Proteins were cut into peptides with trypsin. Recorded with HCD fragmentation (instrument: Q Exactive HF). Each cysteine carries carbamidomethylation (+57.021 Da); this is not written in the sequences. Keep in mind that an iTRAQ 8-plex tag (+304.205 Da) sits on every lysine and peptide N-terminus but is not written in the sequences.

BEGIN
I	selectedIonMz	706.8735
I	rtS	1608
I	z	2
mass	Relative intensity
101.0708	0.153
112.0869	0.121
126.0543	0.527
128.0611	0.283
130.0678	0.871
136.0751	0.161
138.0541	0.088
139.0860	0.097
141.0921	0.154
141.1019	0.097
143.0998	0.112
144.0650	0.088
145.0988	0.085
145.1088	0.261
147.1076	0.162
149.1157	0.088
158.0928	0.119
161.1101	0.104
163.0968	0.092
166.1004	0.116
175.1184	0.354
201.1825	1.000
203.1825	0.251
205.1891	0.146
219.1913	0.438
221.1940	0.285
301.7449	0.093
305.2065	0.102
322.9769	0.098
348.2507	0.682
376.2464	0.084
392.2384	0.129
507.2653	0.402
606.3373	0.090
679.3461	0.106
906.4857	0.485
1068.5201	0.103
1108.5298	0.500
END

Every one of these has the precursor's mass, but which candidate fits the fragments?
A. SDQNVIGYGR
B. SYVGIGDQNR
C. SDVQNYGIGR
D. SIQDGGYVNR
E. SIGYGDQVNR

Choose C, SDVQNYGIGR. Ion matches (b and y): 4 for A, 2 for B, 7 for C, 2 for D and 2 for E.

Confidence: 0.99
Fragment annotation:
- y8, 906.49
- b2, 507.27
- y1, 175.12
- Imm-Y, 136.08
- Imm-Q, 101.07
- b1, 392.24
- Imm-R-NH3, 112.09
- y1-NH3, 158.09
- y6, 679.35
- b7, 1068.52
- b3, 606.34